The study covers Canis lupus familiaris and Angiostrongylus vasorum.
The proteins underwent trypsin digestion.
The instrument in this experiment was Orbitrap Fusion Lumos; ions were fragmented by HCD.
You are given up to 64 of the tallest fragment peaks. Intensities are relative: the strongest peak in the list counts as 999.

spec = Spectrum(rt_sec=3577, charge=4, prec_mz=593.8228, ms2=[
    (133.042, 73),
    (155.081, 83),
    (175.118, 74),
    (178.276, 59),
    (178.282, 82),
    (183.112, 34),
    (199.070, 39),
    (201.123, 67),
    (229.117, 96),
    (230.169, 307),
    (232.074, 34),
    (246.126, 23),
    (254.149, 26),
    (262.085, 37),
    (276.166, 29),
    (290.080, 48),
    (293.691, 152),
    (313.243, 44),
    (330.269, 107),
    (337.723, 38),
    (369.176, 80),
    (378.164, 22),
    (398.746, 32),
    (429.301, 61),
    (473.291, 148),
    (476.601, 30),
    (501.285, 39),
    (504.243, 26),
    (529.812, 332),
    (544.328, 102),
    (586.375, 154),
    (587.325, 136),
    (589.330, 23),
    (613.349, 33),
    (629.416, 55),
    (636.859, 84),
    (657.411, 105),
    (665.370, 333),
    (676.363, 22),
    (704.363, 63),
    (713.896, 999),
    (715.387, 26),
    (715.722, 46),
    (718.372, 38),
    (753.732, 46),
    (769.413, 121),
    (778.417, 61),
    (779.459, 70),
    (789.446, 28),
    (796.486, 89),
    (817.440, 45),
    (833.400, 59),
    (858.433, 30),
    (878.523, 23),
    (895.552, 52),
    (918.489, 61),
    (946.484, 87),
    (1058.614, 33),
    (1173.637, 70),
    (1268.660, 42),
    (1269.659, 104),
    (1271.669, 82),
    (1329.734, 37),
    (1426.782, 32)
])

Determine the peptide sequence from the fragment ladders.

From precursor m/z 593.8228 and charge 4+, the neutral mass comes to 2371.262 Da.

Reading the y ions from the C-terminus, with water plus a proton (19.018) as the start:
y1 175.118: +156.100 = R
y2 276.166: +101.048 = T
y4 796.486: +520.320 = a gap that could be K(+229.16) + Y
y5 895.552: +99.066 = V
y6 1058.614: +163.062 = Y
y7 1173.637: +115.023 = D
y 1329.734: +156.097 = a gap that could be R, or G + V
y 1426.782: +97.048 = P
Beyond the last y ion, up to the whole peptide (MH+): 945.49 = residues left unassigned

b series, reading in from the N-terminus, initial value a proton (1.007):
b2 229.117: +228.110 = a gap that could be D + L/I, or E + V, or M + P
b3 586.375: +357.258 = K(+229.16)
b4 657.411: +71.036 = A
b5 817.440: +160.029 = C(+57.02)
b6 946.484: +129.044 = E

Partial sequence: {228.110}K[+229.1629]AC[+57.0215]EP{156.097}DYV{520.320}TR.

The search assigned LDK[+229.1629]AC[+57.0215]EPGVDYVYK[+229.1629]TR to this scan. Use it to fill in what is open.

LD weighs 228.111, for the gap of 228.110.
GV weighs 156.090, for the gap of 156.097.
YK[+229.1629] weighs 520.321, for the gap of 520.320.
Total: 2371.261 Da calculated, 2371.262 Da from the precursor.

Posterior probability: 99%
What each peak is:
133.042 → immonium C(cam)
155.081 → int PG
175.118 → y1
201.123 → a2
229.117 → b2
230.169 → cleaved tag
232.074 → int AC[+57.0215]
254.149 → int PGV
262.085 → int C[+57.0215]E-CO
276.166 → y2
290.080 → int C[+57.0215]E
293.691 → b3++
369.176 → int PGVD
378.164 → int VDY
398.746 → y4++
429.301 → int K[+229.1629]A
473.291 → int DK[+229.1629]
529.812 → y6++
544.328 → int DK[+229.1629]A
586.375 → b3
587.325 → y7++
589.330 → int K[+229.1629]AC[+57.0215]
629.416 → a4
636.859 → y8++
657.411 → b4
665.370 → y9++
704.363 → int DK[+229.1629]AC[+57.0215]
713.896 → y10++
715.387 → y14+++
715.722 → y14+++ iso1
718.372 → int K[+229.1629]AC[+57.0215]E
753.732 → y15+++
769.413 → y11-H2O++
778.417 → y11++
779.459 → y4-NH3
789.446 → a5
796.486 → y4
817.440 → b5
858.433 → y12++
878.523 → y5-NH3
895.552 → y5
918.489 → a6
946.484 → b6
1058.614 → y6
1173.637 → y7
1329.734 → y9
1426.782 → y10